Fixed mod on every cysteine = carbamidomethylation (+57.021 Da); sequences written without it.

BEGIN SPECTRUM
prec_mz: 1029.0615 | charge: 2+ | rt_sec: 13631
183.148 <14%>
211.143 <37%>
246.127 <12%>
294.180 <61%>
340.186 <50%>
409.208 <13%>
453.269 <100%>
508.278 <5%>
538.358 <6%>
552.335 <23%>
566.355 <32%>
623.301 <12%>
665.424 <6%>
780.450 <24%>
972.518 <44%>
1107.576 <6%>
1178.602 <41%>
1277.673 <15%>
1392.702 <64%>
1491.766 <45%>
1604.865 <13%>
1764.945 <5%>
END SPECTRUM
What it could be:
#1 IPLELVDVADQLKDVDFK - 0.98
Formula: C94H153N21O30 | Error: -0.4 ppm | Explained intensity: 97% | Protein: Aspartate--tRNA(Asp/Asn) ligase (aspS, Q88NJ4) | Position in protein: 291-308 | Organism: Pseudomonas putida | Stretches of unproven order: L3-E4, D10-K13, F17-K18
Labelled peaks: y2 at 294.18, y3 at 409.21, y4 at 508.28, y5 at 623.30, y9 at 1107.58, y10 at 1178.60, y11 at 1277.67, y12 at 1392.70, y13 at 1491.77, y14 at 1604.87, y17^2 at 972.52, b2 at 211.14, b4 at 453.27, b5 at 566.36, b6 at 665.42, b7 at 780.45, a2 at 183.15, a5 at 538.36, int PLE at 340.19, int PLELV at 552.34

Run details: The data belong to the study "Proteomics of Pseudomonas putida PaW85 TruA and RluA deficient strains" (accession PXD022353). Sample species: Pseudomonas putida KT2440. The sample: strain: PaW85 (KT2440 isogenic); material: whole cells; genotype: wild type; medium: M9 glucose + casamino acids; time: mid-log phase. Peptides were produced with trypsin as the protease. Data acquired on LTQ Orbitrap XL.